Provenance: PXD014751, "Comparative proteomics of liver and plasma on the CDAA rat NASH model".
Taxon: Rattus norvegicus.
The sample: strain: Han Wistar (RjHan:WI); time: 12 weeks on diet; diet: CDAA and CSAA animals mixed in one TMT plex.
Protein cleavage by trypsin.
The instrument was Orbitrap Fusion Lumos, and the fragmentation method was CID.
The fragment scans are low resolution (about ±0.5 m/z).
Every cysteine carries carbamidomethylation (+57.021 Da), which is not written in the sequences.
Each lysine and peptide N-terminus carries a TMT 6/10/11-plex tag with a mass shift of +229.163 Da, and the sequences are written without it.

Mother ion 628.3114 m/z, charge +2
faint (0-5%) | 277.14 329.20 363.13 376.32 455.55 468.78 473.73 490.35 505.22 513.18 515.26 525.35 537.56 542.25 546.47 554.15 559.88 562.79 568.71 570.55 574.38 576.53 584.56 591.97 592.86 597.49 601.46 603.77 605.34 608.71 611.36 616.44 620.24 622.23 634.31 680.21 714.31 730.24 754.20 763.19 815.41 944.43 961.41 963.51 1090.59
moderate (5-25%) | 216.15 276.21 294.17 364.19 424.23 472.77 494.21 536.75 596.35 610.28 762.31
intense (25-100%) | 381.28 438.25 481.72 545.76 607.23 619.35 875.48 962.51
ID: QM[+15.9949]EQISQF (confidence 99%)
Formula: C51[13C]4H87N12[15N]O18S
Error: -2.8 ppm
Matched intensity: 42%
Backbone bonds with an ion: 6 of 7
Neutral mass: 1254.608 Da
Annotation:
294.17 → y2
381.28 → y3
494.21 → y4
505.22 → b2
634.31 → b3
762.31 → b4
875.48 → b5
962.51 → b6
1090.59 → b7
276.21 → y2-H2O
364.19 → y3-NH3
605.34 → y5-NH3
616.44 → b3-H2O
619.35 → precursor-H2O²⁺
763.19 → b4 13C
963.51 → b6 13C